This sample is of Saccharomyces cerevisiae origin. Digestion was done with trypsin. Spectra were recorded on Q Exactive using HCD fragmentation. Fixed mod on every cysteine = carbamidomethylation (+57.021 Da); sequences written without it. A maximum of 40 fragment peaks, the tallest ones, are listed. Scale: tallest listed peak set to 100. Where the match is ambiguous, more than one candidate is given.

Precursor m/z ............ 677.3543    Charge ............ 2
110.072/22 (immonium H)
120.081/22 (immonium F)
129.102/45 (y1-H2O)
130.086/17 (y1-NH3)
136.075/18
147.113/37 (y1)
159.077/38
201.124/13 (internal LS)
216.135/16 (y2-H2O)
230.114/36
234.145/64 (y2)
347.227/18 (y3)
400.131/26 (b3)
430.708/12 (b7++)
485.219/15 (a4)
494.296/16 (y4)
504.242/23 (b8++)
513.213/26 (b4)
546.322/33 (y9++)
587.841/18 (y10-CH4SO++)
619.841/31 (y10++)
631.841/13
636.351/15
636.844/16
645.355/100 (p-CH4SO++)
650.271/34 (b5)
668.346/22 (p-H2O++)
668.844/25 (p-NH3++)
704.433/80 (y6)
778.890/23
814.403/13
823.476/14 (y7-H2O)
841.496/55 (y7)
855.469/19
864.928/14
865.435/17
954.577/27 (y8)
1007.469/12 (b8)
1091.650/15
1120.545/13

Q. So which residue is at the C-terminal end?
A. K, lysine.

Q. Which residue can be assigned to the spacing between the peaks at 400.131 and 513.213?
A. Observed difference: 113.082. Matching residue: leucine or isoleucine (L/I). Residue mass: 113.084.

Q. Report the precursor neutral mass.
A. First m/z − 1.00728, then × 2: 1352.694 Da.

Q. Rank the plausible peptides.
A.
  N[Deamidated]M[Oxidation]HLHPLFLSK	99%

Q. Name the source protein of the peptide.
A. 5'-3' exoribonuclease 1 (XRN1, P22147), residues 990 to 1000.

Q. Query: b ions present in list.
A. b3, b4, b5, b7 and b8.

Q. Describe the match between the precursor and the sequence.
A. Using the theoretical m/z of 677.3528, one obtains an error of +2.2 ppm.

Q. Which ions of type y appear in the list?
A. y1, y2, y3, y4, y6, y7, y8, y9 and y10.